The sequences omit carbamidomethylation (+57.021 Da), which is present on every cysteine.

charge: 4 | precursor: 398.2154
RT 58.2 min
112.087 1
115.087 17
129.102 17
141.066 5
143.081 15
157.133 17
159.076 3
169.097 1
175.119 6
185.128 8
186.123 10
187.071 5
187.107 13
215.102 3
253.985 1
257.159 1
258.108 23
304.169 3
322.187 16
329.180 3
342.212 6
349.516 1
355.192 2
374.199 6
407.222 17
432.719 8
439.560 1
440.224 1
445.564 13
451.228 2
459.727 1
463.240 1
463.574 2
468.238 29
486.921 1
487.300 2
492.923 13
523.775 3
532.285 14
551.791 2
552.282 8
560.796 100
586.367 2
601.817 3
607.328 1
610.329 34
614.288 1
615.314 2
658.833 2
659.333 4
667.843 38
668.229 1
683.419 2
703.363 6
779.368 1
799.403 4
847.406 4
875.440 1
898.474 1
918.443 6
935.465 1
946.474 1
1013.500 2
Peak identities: 175.12 is y1+ +R | 322.19 is y2+ +F | 451.23 is y3+ +E | 607.33 is y4+ +R | 304.17 is y4++ | 432.72 is y7++ +GAE | 935.47 is y8+ +A | 468.24 is y8++ | 532.29 is y9++ +K | 355.19 is y9+++ | 560.80 is y10++ +G | 374.20 is y10+++ | 610.33 is y11++ +V | 407.22 is y11+++ | 667.84 is y12++ +D | 445.56 is y12+++ | 703.36 is y13++ +A | 492.92 is y14+++ +A | 185.13 is b2+ +LA | 847.41 is y7-NH3+ | 918.44 is y8-NH3+ | 459.73 is y8-NH3++ | 523.78 is y9-NH3++ | 551.79 is y10-H2O++ | 552.28 is y10-NH3++ | 601.82 is y11-NH3++ | 658.83 is y12-H2O++ | 659.33 is y12-NH3++ | 157.13 is a2+ | 115.09 is internal-AA-CO | 143.08 is internal-AA | 159.08 is internal-AD-CO | 186.12 is internal-GK | 187.07 is internal-AD | 187.11 is internal-DV-CO | 215.10 is internal-DV | 257.16 is internal-GKA | 258.11 is internal-AAD | 112.09 is immonium R-NH3
ID: LAADVGKAGAEREFR [0.99]
Modified residues: none | Monoisotopic mass: 1588.8322 Da | Matched intensity: 88% | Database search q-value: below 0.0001 | Protein's organism: Homo sapiens | Measured neutral mass: 1588.832 Da

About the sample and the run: The study covers Homo sapiens and Mus musculus. Enzymatic digestion was performed using trypsin. What were the spectra measured on? Q Exactive.